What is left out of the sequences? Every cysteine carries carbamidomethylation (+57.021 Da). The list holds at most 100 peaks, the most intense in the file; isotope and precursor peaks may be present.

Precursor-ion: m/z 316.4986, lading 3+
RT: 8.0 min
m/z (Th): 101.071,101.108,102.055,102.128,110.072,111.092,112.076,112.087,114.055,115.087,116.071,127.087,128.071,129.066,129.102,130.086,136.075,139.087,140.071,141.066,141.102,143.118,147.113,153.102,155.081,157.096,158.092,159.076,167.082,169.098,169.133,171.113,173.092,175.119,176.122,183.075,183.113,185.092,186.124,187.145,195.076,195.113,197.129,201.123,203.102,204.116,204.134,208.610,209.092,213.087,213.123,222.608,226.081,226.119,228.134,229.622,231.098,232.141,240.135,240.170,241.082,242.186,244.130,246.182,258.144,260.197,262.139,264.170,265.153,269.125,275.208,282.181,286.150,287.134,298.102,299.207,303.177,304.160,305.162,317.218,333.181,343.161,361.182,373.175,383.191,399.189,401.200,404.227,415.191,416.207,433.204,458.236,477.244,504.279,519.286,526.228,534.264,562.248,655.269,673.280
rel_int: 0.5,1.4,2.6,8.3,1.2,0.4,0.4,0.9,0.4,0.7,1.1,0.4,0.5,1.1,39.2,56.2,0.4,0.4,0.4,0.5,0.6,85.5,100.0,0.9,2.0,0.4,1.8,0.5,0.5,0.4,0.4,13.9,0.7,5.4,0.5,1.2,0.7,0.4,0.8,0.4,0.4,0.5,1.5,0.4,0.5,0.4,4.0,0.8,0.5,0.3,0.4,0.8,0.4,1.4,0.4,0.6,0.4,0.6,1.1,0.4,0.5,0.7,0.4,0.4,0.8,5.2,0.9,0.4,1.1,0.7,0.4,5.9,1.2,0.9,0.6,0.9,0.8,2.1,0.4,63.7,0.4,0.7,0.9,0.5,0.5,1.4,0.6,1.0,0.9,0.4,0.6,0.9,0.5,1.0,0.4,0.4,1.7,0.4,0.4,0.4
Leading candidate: unidentified

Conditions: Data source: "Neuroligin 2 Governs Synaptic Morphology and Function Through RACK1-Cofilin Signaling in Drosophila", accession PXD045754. The sample originates from Drosophila melanogaster. Recorded for this sample: extract: affinity pull-down. Digestion of the proteins employed trypsin. Acquisition details: instrument Q Exactive, fragmentation HCD.